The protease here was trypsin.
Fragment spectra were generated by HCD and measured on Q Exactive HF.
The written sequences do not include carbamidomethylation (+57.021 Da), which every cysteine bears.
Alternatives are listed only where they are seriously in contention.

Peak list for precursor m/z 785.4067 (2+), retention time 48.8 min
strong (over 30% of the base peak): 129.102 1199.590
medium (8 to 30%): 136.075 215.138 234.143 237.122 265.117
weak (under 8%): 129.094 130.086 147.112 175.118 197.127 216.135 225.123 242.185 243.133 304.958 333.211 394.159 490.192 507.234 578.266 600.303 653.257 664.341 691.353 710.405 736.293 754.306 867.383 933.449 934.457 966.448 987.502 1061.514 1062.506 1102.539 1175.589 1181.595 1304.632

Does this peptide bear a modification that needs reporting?
Yes, the following: deamidation on N5.

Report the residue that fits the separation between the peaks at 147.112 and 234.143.
Between the peaks lies a gap of 87.031, matching serine (S), for which the residue mass is 87.032.

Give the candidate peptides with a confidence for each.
{"EIKPN[Deamidated]GGYYTLVSK": "almost certain"}

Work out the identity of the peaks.
129.102 -> y1-H2O | 130.086 -> y1-NH3 | 136.075 -> immonium Y | 147.112 -> y1 | 215.138 -> a2 | 216.135 -> y2-H2O | 225.123 -> b2-H2O | 234.143 -> y2 | 243.133 -> b2 | 333.211 -> y3 | 490.192 -> internal PN[Deamidated]GGY | 600.303 -> y11^2 | 653.257 -> internal PN[Deamidated]GGYY | 664.341 -> y12^2 | 710.405 -> y6 | 987.502 -> y9 | 1102.539 -> y10 | 1181.595 -> y11-H2O | 1199.590 -> y11